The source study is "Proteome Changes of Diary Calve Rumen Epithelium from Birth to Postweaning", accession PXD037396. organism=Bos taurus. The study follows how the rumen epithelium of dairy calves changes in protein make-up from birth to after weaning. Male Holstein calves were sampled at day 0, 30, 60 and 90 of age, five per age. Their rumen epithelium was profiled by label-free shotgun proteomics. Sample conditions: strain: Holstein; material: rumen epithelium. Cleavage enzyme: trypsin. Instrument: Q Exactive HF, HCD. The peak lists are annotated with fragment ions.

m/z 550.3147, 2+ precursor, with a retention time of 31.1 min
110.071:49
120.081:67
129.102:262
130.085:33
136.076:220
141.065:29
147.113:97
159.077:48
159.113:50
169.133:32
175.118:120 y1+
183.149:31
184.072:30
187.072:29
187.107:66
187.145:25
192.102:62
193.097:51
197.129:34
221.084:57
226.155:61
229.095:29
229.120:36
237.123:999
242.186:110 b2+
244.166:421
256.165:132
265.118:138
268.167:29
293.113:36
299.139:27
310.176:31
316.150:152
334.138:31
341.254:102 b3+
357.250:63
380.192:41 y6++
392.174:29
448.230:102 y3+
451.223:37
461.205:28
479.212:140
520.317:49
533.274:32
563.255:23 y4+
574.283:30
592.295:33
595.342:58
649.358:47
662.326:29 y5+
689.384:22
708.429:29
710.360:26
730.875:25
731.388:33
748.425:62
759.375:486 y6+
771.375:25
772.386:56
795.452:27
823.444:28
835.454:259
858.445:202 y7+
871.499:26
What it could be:
1) IKVPVDWSR: 99%
Mods: none
Formula: C51H82N14O13
Theoretical neutral mass: 1098.6186 Da
Precursor mass error: -3.4 ppm
Backbone bonds with an ion: 6 of 8
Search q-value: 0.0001
Source protein: Lymphocyte cytosolic protein 1 (LCP1, A0A3Q1LSN0)
Organism: Bos taurus
Order taken from the database: I1-K2, W7-S8